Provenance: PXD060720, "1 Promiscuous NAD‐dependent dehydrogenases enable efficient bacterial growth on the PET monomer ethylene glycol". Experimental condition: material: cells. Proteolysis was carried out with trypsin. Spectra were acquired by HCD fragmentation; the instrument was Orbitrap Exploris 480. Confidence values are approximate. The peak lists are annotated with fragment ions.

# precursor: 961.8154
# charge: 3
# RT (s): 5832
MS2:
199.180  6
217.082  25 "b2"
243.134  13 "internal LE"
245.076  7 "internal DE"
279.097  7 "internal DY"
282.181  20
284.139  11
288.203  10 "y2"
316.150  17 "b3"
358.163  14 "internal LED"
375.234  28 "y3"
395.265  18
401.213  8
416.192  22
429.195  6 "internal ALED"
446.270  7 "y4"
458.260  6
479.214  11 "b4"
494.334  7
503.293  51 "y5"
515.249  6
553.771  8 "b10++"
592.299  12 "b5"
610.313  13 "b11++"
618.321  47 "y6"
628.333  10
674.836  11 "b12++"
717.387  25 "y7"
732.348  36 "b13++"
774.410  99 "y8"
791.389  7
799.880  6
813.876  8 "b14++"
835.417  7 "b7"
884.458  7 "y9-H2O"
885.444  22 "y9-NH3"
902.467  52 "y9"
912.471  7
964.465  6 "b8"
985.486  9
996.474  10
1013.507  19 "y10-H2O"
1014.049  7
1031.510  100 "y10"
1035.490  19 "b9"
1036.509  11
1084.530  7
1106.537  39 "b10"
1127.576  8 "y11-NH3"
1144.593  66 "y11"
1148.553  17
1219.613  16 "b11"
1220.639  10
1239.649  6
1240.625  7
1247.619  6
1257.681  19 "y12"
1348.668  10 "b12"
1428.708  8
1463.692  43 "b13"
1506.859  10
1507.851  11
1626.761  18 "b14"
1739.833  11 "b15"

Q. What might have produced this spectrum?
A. SEVYLKDEAALEDYLIEQGVDGASLR
Match probability: 99%

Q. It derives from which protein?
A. DNA gyrase subunit B (gyrB, A1AZ36), residues 557 to 582.

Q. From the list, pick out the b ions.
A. b2, b3, b4, b5, b7, b8, b9, b10, b11, b12, b13, b14 and b15.

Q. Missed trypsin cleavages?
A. After K6; 1 in total.